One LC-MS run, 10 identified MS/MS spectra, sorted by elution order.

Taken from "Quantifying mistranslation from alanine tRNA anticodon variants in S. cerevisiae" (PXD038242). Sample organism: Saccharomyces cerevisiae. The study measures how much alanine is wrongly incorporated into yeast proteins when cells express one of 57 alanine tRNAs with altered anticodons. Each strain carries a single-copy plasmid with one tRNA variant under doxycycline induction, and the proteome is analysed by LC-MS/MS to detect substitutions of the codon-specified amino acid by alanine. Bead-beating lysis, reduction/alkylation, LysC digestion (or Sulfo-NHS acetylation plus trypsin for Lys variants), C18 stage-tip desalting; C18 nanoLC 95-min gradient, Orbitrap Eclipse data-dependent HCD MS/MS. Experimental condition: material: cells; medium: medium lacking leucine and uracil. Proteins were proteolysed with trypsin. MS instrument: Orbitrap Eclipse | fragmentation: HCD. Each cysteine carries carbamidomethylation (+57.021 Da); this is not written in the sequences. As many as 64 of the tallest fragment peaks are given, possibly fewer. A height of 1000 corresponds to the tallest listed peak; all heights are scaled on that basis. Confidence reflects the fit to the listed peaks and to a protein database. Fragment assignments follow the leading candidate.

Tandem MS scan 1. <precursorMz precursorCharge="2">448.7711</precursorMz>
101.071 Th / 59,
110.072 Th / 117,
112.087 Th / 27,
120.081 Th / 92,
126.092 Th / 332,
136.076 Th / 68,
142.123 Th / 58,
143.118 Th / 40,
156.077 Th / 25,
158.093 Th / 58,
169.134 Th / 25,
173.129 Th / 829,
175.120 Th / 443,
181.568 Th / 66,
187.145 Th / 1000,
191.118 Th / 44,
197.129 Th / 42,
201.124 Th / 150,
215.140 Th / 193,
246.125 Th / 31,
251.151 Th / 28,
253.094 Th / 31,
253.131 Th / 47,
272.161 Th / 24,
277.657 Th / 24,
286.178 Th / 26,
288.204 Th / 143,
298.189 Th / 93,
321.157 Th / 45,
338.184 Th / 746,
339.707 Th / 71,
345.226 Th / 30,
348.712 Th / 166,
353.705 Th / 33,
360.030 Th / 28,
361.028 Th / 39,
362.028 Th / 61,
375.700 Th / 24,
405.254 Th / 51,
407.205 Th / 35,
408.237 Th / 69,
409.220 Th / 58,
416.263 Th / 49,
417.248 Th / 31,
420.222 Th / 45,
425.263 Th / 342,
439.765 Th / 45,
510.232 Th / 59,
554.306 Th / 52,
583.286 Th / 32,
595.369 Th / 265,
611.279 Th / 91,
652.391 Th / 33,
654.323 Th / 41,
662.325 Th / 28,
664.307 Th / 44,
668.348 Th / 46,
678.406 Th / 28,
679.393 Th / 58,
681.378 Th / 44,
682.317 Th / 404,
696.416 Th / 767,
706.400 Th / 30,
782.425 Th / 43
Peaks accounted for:
- 187.15: internal LT-CO
- 173.13: a2
- 696.42: y5
- 175.12: y1
- 425.26: y3
- 126.09: immonium K(ac)-NH3
- 595.37: y4
- 215.14: internal LT
- 348.71: y5++
- 201.12: b2
- 288.20: y2
- 110.07: immonium H
- 298.19: y4++
- 339.71: y5-H2O++
- 408.24: y3-NH3
- 679.39: y5-NH3
- 158.09: y1-NH3
- 409.22: internal TK(ac)H
- 405.25: y6++
- 439.77: precursor-H2O++
- 197.13: internal LT-H2O
- 143.12: immonium K(ac)
- 251.15: internal HL
- 678.41: y5-H2O
- 112.09: immonium R-NH3
- 272.16: internal TK(ac)
Call: SLTK(ac)HLR
Estimated confidence: probable, 85%
Other contenders: SLTK(ac)HIR - unlikely, 10%
Monoisotopic mass: 895.5240 Da | Bonds covered: 6 of 6

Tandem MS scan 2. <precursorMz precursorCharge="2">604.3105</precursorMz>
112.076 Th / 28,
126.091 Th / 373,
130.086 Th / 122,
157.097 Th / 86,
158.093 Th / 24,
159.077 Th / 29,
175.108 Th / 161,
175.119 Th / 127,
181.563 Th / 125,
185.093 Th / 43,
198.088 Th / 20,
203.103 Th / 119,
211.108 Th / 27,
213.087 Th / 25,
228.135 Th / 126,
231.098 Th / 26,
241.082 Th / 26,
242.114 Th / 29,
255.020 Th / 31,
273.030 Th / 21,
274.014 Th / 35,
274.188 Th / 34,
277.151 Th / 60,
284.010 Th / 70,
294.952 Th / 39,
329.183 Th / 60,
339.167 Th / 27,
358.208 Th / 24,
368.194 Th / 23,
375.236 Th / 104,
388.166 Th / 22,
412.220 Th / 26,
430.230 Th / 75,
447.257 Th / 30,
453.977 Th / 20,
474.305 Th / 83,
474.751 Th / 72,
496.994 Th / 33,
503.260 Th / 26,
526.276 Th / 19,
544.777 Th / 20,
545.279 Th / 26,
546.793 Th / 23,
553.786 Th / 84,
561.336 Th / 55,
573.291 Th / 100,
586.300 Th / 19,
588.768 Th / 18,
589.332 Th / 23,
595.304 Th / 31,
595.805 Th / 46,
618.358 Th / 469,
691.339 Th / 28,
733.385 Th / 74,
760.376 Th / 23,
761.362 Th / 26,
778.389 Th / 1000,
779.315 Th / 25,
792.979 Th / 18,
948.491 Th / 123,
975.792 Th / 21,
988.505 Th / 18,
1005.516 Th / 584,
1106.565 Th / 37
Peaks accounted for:
- 778.39: y7
- 1005.52: y9
- 618.36: y6
- 126.09: immonium K(ac)-NH3
- 175.11: a2
- 175.12: y1
- 228.14: internal GK(ac)
- 948.49: y8
- 203.10: b2
- 375.24: y3
- 553.79: y10++
- 474.31: y4
- 430.23: b4
- 474.75: y8++
- 329.18: internal TGK(ac)
- 561.34: y5
- 185.09: b2-H2O
- 1106.57: y10
- 274.19: y2
- 595.30: precursor-H2O++
- 242.11: b3-H2O
- 159.08: internal TG
- 761.36: y7-NH3
- 503.26: y9++
- 412.22: b4-H2O
- 545.28: y10-H2O++ iso1
- 158.09: y1-NH3
- 358.21: y3-NH3
- 760.38: y7-H2O
- 388.17: internal GK(ac)C
- 544.78: y10-H2O++
Call: TTGK(ac)CGSVTVR
Estimated confidence: confident, 99%
Other contenders: n/a
Monoisotopic mass: 1206.6027 Da | Bonds covered: 10 of 10

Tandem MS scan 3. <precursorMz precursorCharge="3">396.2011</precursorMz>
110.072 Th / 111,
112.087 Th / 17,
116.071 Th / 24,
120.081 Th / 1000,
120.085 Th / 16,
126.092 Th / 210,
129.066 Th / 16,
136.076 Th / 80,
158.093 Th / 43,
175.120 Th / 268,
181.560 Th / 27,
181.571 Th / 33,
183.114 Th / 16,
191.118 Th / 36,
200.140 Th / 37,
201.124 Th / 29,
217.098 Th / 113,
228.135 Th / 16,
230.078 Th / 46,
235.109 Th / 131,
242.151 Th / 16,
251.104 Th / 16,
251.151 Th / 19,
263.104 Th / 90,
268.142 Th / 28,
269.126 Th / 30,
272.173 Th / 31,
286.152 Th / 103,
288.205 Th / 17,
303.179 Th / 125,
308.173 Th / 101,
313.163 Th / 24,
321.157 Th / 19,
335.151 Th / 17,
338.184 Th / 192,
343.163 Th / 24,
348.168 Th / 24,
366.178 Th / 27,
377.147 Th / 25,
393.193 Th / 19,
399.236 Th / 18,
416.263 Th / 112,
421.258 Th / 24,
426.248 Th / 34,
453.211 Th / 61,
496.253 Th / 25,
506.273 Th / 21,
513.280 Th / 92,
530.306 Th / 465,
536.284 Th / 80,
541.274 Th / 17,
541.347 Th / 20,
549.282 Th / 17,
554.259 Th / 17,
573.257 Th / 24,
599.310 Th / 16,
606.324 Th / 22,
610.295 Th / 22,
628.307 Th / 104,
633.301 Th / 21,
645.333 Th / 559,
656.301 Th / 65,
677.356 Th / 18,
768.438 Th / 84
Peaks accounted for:
- 175.12: y1
- 126.09: immonium K(ac)-NH3
- 338.18: y2
- 110.07: immonium H
- 308.17: b2
- 136.08: immonium Y
- 536.28: b4
- 453.21: y3
- 158.09: y1-NH3
- 421.26: b3
- 633.30: y5-H2O
- 321.16: y2-NH3
- 554.26: y4
- 112.09: immonium R-NH3
Call: K(ac)HLDPTDYR
Estimated confidence: confident, 99%
Other contenders: n/a
Monoisotopic mass: 1185.5778 Da | Bonds covered: 7 of 8

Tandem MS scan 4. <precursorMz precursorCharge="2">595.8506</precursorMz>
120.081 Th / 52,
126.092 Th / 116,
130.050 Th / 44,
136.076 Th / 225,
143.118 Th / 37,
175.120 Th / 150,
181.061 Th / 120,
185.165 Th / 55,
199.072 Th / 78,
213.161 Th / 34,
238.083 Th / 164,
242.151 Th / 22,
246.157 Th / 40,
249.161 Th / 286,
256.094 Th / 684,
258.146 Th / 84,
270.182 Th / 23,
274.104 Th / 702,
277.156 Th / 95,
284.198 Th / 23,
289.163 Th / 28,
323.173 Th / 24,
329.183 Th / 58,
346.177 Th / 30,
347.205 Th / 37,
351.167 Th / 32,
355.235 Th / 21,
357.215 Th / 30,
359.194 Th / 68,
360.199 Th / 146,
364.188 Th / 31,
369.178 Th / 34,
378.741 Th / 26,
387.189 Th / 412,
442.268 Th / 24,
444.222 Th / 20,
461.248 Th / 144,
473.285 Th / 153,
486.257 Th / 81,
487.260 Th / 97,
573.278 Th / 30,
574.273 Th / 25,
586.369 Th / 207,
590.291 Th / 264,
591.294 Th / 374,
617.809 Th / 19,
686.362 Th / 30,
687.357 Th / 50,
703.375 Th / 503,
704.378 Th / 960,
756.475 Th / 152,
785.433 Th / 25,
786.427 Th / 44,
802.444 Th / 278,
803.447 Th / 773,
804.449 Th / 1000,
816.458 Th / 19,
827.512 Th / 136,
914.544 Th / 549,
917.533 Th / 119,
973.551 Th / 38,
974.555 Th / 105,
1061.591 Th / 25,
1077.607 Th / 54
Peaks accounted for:
- 914.54: y8
- 249.16: a2
- 136.08: immonium Y
- 586.37: y5
- 473.29: y4
- 756.48: y6
- 175.12: y1
- 360.20: y3
- 827.51: y7
- 126.09: immonium K(ac)-NH3
- 277.16: b2
- 329.18: internal SAK(ac)
- 1077.61: y9
- 143.12: immonium K(ac)
- 364.19: b3
- 346.18: b3-H2O
- 289.16: y2
- 378.74: y6++
- 442.27: internal SAK(ac)L
- 355.24: internal AK(ac)L
Call: LYSAK(ac)LLANR
Estimated confidence: confident, 99%
Other contenders: n/a
Monoisotopic mass: 1189.6819 Da | Bonds covered: 9 of 9

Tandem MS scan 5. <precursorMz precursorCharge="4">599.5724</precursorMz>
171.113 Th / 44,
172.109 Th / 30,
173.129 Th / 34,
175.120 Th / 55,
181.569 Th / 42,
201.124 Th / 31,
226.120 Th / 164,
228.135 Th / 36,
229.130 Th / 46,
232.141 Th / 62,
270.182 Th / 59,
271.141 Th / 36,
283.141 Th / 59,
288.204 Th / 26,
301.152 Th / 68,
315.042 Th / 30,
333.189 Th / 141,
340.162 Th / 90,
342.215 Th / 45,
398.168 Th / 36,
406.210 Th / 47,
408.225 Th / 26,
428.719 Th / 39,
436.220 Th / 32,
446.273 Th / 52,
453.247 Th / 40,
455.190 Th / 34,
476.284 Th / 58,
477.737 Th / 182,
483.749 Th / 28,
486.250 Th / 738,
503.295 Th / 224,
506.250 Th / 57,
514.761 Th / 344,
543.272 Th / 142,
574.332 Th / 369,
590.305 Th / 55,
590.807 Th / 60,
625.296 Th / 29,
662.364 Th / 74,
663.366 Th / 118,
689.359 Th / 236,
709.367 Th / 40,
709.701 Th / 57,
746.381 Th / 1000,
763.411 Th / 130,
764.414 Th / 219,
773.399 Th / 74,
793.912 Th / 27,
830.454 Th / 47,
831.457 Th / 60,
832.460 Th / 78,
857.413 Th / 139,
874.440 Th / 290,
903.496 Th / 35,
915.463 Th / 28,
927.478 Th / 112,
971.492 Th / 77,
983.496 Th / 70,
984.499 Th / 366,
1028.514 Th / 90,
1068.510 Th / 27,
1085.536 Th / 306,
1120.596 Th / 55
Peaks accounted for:
- 773.40: y6
- 270.18: b2
- 709.70: y18+++ iso1
- 175.12: y1
- 1120.60: y9
- 709.37: y18+++
- 793.91: y13++
- 288.20: y2
Call: VK(ac)PTVNQVETHPHLPQMELR
Estimated confidence: probable, 90%
Other contenders: n/a
Monoisotopic mass: 2394.2478 Da | Bonds covered: 6 of 19

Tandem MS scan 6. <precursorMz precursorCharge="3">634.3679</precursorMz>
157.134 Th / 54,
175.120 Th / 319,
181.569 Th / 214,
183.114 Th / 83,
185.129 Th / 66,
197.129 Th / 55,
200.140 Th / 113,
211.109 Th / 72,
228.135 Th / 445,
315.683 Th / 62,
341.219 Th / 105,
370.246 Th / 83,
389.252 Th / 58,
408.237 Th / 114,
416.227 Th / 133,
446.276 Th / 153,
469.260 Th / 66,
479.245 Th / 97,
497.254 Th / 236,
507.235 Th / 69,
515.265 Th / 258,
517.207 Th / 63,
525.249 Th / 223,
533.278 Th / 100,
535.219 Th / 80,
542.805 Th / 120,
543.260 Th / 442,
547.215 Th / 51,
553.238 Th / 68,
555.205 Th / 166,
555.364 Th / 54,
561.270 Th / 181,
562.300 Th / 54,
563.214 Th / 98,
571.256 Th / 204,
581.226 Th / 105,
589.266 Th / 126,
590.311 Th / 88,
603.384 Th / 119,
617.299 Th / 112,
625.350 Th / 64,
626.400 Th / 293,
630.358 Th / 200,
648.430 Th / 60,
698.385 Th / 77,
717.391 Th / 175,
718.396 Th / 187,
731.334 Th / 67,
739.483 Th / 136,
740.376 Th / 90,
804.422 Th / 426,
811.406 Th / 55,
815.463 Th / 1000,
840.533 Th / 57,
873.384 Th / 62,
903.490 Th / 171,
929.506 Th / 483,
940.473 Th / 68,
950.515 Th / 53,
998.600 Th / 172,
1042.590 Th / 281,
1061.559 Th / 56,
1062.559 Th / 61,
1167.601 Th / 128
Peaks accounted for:
- 804.42: y7
- 175.12: y1
- 626.40: b6
- 630.36: y5
- 717.39: y6
- 998.60: b10
- 903.49: y8
- 739.48: b7
- 370.25: b7++
- 315.68: y5++
- 1062.56: y10 iso1
- 840.53: b8
- 1061.56: y10
- 555.36: b5
Call: RATILALTSAVSSPK(ac)TSR
Estimated confidence: confident, 99%
Other contenders: n/a
Monoisotopic mass: 1900.0742 Da | Bonds covered: 9 of 17

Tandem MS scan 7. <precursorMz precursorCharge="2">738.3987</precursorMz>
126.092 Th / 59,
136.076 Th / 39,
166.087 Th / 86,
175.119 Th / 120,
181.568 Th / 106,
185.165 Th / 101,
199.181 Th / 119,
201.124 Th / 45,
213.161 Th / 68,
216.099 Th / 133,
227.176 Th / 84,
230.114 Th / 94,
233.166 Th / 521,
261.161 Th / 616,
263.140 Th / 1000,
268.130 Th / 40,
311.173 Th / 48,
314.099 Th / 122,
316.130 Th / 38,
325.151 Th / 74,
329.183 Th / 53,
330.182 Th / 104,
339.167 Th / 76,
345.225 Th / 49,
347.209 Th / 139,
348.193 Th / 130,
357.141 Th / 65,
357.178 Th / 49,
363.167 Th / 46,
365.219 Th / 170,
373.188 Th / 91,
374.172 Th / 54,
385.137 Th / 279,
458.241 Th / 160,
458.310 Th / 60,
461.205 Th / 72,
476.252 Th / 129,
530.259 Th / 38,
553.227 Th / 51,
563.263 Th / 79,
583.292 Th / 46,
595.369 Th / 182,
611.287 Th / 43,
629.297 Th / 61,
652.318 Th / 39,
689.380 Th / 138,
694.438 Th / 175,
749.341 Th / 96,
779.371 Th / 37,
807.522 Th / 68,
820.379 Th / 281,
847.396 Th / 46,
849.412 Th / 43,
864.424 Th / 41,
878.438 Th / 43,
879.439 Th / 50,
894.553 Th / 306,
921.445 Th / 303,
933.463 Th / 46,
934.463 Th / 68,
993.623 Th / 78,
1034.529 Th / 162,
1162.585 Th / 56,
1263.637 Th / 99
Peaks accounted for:
- 921.45: y8
- 1034.53: y9
- 175.12: y1
- 185.17: a2
- 1263.64: y11
- 213.16: b2
- 1162.59: y10
- 847.40: y7-NH3
- 864.42: y7
Call: IVTQLGANELFDR
Estimated confidence: probable, 90%
Other contenders: n/a
Monoisotopic mass: 1474.7780 Da | Bonds covered: 6 of 12

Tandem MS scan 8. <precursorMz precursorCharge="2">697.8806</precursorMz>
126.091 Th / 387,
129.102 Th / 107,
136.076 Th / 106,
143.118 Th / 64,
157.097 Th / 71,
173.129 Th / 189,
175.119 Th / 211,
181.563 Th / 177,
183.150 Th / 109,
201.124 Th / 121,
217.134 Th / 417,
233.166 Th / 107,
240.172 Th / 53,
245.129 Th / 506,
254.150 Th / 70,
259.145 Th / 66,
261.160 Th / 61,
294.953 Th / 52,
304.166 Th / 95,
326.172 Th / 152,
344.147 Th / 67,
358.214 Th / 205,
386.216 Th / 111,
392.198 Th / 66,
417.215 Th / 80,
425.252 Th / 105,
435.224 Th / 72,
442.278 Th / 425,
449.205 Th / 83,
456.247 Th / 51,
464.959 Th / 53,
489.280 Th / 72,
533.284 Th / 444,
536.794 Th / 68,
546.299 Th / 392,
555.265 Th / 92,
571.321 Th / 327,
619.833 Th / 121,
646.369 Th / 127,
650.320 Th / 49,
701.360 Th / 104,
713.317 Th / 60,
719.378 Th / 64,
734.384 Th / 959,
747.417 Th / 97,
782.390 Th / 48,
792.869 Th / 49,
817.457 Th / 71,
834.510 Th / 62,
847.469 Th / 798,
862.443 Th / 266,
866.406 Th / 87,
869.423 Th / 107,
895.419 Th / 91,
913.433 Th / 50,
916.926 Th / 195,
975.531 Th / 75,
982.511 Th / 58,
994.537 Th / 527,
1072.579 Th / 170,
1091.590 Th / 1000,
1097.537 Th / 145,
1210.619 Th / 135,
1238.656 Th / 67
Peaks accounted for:
- 1091.59: y8
- 734.38: y5
- 847.47: y6
- 994.54: y7
- 245.13: internal FP
- 442.28: y3
- 217.13: internal FP-CO
- 546.30: y8++
- 126.09: immonium K(ac)-NH3
- 571.32: y4
- 175.12: y1
- 358.21: internal PFL
- 619.83: y9++
- 233.17: internal FL-CO
- 129.10: a2
- 136.08: immonium Y
- 425.25: y3-NH3
- 304.17: b3
- 157.10: b2
- 1238.66: y9
- 392.20: internal FPF
- 143.12: immonium K(ac)
- 261.16: internal FL
- 650.32: internal PFLYE
Call: GVFPFLYEPK(ac)R
Estimated confidence: confident, 99%
Other contenders: n/a
Monoisotopic mass: 1393.7394 Da | Bonds covered: 8 of 10

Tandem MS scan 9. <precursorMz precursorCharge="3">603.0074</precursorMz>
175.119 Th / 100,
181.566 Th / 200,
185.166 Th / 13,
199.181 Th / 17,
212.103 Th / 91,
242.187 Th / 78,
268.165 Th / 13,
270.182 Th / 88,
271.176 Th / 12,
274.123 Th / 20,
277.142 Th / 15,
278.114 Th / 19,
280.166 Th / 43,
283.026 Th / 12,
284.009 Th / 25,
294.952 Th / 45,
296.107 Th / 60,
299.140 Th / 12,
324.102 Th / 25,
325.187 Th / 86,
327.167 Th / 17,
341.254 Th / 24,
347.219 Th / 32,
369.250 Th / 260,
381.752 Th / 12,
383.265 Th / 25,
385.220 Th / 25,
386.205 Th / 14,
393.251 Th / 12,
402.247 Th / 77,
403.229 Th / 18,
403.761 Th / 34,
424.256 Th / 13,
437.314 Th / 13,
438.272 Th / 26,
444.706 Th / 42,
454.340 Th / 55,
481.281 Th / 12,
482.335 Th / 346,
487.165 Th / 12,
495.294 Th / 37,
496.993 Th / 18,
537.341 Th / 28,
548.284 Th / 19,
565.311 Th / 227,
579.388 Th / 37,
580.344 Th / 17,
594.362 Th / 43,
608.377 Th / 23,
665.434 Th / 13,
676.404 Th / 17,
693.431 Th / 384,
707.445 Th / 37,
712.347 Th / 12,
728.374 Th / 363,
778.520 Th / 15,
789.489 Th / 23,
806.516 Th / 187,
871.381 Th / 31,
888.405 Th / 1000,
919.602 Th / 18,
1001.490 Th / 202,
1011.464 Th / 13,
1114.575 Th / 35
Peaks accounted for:
- 888.41: y6
- 693.43: b6
- 728.37: y5
- 482.34: b4
- 369.25: b3
- 565.31: y4
- 1001.49: y7
- 806.52: b7
- 175.12: y1
- 212.10: internal PN
- 270.18: b2
- 325.19: internal IPN
- 242.19: a2
- 402.25: y3
- 296.11: internal CY-CO
- 454.34: a4
- 444.71: y6++
- 579.39: b5
- 1114.58: y8
- 403.76: b7++
- 347.22: b6++
- 871.38: y6-NH3
- 438.27: internal IPNL
- 385.22: y3-NH3
- 324.10: internal CY
- 341.25: a3
- 789.49: b7-NH3
- 274.12: internal LC
- 548.28: y4-NH3
- 278.11: internal YN
- 919.60: b8
- 676.40: b6-NH3
- 778.52: a7
- 665.43: a6
- 424.26: internal VIPN
- 271.18: y2-NH3
- 487.17: internal CYY
Call: K(ac)VVIPNLLCYYNLR
Estimated confidence: probable, 90%
Other contenders: (ac)-KVVIPNLLCYYNLR - unlikely, 5%
Monoisotopic mass: 1805.9862 Da | Bonds covered: 11 of 13

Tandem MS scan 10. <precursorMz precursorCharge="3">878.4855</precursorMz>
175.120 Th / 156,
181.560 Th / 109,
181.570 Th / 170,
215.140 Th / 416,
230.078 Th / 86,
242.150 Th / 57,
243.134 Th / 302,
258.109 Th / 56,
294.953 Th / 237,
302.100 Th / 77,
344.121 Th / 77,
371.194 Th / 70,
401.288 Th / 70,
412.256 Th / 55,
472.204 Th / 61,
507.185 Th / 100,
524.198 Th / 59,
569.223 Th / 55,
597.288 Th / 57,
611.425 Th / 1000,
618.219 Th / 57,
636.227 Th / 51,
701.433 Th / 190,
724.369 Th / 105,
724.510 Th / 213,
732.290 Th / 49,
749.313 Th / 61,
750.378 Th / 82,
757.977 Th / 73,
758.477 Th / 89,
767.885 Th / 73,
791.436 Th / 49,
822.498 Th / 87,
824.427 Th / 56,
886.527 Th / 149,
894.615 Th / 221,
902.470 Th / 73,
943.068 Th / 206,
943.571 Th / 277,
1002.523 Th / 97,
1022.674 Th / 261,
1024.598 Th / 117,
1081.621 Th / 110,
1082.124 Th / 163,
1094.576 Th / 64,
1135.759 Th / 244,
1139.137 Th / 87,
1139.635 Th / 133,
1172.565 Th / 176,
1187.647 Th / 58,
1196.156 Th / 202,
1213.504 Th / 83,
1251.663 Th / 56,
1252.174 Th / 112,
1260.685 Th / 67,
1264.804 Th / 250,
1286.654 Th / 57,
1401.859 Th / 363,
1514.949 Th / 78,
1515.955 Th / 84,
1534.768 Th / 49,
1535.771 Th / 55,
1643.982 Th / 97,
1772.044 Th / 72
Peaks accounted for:
- 611.43: y5
- 215.14: a2
- 1401.86: y11
- 243.13: b2
- 943.57: y15++ iso1
- 1022.67: y8
- 1264.80: y10
- 1135.76: y9
- 894.62: y7
- 724.51: y6
- 943.07: y15++
- 1196.16: y19++
- 701.43: y11++
- 1082.12: y17++ iso1
- 175.12: y1
- 886.53: y14++
- 1139.64: y18++ iso1
- 1024.60: y16++
- 1252.17: y20-NH3++
- 1081.62: y17++
- 507.19: internal NDNY
- 1643.98: y13
- 758.48: y12++ iso1
- 1139.14: y18++
- 822.50: y13++
- 230.08: internal ND
- 1515.96: y12 iso1
- 1514.95: y12
- 344.12: internal NDN
- 757.98: y12++
- 1772.04: y14
- 401.29: y3
- 371.19: internal IQE
- 1260.69: y20++
- 749.31: b6
- 472.20: b4
- 1187.65: y19-NH3++
- 242.15: internal IQ
- 258.11: internal QE
- 1251.66: y20-H2O++
- 569.22: b5-NH3
- 412.26: internal LQK(ac)
- 732.29: b6-NH3
Call: IENDNYIQEIHELQK(ac)IPILLR
Estimated confidence: confident, 99%
Other contenders: n/a
Monoisotopic mass: 2632.4225 Da | Bonds covered: 18 of 20